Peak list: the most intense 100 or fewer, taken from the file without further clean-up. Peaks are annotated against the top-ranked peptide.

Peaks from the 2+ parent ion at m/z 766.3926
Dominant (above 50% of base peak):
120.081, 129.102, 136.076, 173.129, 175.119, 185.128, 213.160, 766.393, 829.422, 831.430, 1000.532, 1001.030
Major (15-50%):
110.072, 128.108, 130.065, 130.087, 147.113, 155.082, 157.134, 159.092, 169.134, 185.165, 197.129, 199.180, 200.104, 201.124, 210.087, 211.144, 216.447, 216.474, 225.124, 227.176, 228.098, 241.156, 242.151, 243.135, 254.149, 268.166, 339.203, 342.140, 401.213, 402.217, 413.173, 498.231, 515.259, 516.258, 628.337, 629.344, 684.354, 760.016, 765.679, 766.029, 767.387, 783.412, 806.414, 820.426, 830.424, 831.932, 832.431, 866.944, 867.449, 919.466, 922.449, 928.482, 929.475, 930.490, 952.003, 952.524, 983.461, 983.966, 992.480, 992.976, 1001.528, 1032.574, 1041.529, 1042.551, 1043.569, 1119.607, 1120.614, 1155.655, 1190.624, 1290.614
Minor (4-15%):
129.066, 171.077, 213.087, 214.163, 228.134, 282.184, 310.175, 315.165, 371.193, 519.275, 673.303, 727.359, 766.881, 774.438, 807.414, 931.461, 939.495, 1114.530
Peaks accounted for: 147.113 (y1 +K) | 310.175 (y2 +Y) | 820.426 (y6) | 1032.574 (y8 +LV) | 1119.607 (y9 +S) | 1190.624 (y10 +A) | 228.098 (b2 +[+42.0106]-NA) | 342.140 (b3 +N) | 413.173 (b4 +A) | 129.102 (y1-H2O) | 130.087 (y1-NH3) | 210.087 (b2-H2O) | 129.066 (a1) | 200.104 (a2) | 766.393 (prec++) | 120.081 (immonium F) | 136.076 (immonium Y) | 1120.614 (y9 isotope)
Matches:
1. [+42.0106]-NANASLVYSFLYK (moderate)

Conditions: Taxon: Mus musculus. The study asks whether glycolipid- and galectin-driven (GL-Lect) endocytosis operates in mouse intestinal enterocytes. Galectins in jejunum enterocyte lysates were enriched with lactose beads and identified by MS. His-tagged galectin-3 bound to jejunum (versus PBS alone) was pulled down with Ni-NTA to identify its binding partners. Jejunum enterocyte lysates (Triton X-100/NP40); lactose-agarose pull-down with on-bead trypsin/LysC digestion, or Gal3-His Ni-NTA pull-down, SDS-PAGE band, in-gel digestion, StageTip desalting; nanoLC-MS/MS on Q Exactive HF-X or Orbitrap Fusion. Digested with trypsin. Dissociation method: HCD.